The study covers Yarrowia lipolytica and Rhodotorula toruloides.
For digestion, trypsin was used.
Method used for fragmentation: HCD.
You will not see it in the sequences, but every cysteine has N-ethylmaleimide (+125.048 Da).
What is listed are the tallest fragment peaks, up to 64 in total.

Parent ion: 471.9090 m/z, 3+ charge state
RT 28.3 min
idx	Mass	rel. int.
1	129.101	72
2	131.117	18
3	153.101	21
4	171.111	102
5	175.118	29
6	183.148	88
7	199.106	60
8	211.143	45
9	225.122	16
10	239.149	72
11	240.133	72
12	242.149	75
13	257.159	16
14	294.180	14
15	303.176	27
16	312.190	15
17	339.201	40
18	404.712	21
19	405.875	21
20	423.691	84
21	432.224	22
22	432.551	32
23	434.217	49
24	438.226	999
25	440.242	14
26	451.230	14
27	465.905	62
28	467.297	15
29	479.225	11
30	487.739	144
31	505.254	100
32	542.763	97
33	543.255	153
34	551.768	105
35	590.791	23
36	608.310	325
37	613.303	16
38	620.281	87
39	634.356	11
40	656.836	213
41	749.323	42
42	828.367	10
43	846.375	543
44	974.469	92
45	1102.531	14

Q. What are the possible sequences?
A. TPLQKPEDAMQR [0.99]

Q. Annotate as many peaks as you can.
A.
a2 171.111
y1 175.118
int. PL-28 183.148
b2 199.106
int. PL 211.143
int. LQ 242.149
int. QK 257.159
b3-18 294.180
y2 303.176
b3 312.190
int. PLQ 339.201
y10(3+) 405.875
y7(2+) 423.691
y3 434.217
y11(3+) 438.226
prec-18(3+) 465.905
int. PLQK 467.297
y8-17(2+) 479.225
y8(2+) 487.739
y4 505.254
y9-18(2+) 542.763
y9-17(2+) 543.255
y9(2+) 551.768
y10(2+) 608.310
y5 620.281
y11(2+) 656.836
y6 749.323
y7-18 828.367
y7 846.375
y8 974.469
y9 1102.531